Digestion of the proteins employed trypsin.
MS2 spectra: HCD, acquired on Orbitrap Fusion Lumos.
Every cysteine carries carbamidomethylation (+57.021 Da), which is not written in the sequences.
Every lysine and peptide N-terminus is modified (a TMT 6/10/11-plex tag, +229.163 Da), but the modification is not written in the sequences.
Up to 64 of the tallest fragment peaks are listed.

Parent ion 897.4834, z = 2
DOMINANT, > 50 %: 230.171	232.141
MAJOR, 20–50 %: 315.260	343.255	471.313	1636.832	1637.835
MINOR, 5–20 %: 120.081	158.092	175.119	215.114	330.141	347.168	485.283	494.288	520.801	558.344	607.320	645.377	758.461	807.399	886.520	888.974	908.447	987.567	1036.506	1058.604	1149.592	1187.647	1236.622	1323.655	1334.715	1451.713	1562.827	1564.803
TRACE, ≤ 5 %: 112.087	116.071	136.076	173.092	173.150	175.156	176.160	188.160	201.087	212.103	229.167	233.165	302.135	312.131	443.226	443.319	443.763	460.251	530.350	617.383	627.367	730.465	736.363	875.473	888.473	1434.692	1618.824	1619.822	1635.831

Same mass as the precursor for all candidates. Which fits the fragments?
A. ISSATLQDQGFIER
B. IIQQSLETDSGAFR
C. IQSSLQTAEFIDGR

C, sequence IQSSLQTAEFIDGR.

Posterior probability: 0.99
Peaks accounted for:
imm(R-NH3)	112.087
imm(F)	120.081
y1-NH3	158.092
TA internal	173.092
y1	175.119
AE internal	201.087
y2-NH3	215.114
intact tag	230.171
y2	232.141
TAE internal	302.135
a1	315.260
y3-NH3	330.141
b1	343.255
y3	347.168
y4-NH3	443.226
a2	443.319
y4	460.251
b2	471.313
a3	530.350
b3	558.344
y5	607.320
a4	617.383
b4-H2O	627.367
b4	645.377
a5	730.465
y6	736.363
b5	758.461
y7	807.399
b6	886.520
parent-H2O++	888.473
parent-NH3++	888.974
y8	908.447
b7	987.567
y9	1036.506
b8	1058.604
y10	1149.592
b9	1187.647
y11	1236.622
y12	1323.655
b10	1334.715
y13-NH3	1434.692
y13	1451.713
b12	1562.827